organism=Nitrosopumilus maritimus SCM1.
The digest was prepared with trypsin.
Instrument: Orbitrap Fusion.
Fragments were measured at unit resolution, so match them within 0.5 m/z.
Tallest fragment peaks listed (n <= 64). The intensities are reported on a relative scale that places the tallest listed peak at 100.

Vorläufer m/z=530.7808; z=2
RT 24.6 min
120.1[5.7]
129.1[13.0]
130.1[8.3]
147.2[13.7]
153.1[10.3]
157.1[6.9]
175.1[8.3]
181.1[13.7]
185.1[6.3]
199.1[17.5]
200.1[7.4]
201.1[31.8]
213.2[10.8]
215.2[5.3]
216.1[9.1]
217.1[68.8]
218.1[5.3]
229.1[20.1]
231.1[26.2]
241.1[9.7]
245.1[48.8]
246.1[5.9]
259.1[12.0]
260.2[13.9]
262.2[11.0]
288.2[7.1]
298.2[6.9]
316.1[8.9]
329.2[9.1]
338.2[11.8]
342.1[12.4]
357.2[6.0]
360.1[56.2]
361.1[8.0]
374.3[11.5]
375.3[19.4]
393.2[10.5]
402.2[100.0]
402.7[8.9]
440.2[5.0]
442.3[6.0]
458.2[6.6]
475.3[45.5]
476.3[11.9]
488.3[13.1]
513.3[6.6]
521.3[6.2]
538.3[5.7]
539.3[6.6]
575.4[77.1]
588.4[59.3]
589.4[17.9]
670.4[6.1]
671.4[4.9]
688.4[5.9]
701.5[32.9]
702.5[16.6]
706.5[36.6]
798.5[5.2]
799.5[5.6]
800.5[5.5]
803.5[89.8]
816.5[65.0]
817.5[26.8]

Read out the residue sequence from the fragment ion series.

A precursor at m/z 530.7808 with charge 2+ means a neutral mass of 1059.547 Da.

y ladder as read from the C-terminus, with water plus a proton (19.018) as the base:
y1 147.2: +128.2 = K/Q
y2 260.2: +113.0 = L/I
y3 374.3: +114.1 = N
y4 475.3: +101.0 = T
y5 588.4: +113.1 = L/I
y6 701.5: +113.1 = L/I
y7 816.5: +115.0 = D
From the final y ion to the full peptide (MH+): 244.1 = a gap (could be D + E, or F + P, or L/I + M, or M(+15.99) + P, in either order)

In the b series, reading runs from the N-terminus and begins at a proton (1.007):
b2 245.1: +244.1 = a gap (could be D + E, or F + P, or L/I + M, or M(+15.99) + P, in either order)
b3 360.1: +115.0 = D

These singly charged ions give only part of the sequence: [244.1]DLLTNL(K/Q). L is written for L/I.

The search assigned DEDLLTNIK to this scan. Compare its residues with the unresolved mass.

DE accounts for the 244.1 gap (calc. 244.070).
Peptide mass: 1059.545 Da (calculated).

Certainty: 99%
Fragment ions:
m/z 129.1: y(1)-H2O
m/z 147.2: y(1)
m/z 217.1: a(2)
m/z 245.1: b(2)
m/z 260.2: y(2)
m/z 342.1: b(3)-H2O
m/z 357.2: y(3)-NH3
m/z 360.1: b(3)
m/z 361.1: b(3) M+1
m/z 374.3: y(3)
m/z 475.3: y(4)
m/z 476.3: y(4) M+1
m/z 588.4: y(5)
m/z 589.4: y(5) M+1
m/z 670.4: b(6)-NH3
m/z 701.5: y(6)
m/z 702.5: y(6) M+1
m/z 798.5: y(7)-H2O
m/z 799.5: y(7)-NH3
m/z 816.5: y(7)
m/z 817.5: y(7) M+1